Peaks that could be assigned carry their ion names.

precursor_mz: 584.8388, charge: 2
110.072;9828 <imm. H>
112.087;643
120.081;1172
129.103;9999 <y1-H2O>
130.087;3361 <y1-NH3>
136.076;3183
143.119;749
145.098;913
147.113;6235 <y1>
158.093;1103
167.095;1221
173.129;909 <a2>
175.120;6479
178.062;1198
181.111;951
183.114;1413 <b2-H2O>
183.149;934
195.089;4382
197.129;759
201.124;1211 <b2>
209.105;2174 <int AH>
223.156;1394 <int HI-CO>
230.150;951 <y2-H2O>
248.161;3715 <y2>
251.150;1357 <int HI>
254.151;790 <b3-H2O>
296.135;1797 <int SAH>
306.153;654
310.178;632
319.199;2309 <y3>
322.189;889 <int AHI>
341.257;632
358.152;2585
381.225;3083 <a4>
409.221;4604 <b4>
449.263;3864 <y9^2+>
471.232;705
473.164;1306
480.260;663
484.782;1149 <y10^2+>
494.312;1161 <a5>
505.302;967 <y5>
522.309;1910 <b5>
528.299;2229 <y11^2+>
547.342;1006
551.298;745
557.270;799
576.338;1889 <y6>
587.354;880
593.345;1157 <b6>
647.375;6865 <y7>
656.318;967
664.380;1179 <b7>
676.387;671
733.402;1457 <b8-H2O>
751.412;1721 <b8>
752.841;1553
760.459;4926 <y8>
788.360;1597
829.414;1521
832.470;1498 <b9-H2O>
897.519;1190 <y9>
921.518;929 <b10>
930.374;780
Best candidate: ISAHIAASVATK, 0.99
Modifications: none; Backbone bonds with an ion: 11 of 11; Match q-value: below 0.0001; Measured neutral mass: 1167.663 Da; Order taken from the database: none

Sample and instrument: Protein digestion was performed with trypsin. Fragmented by HCD.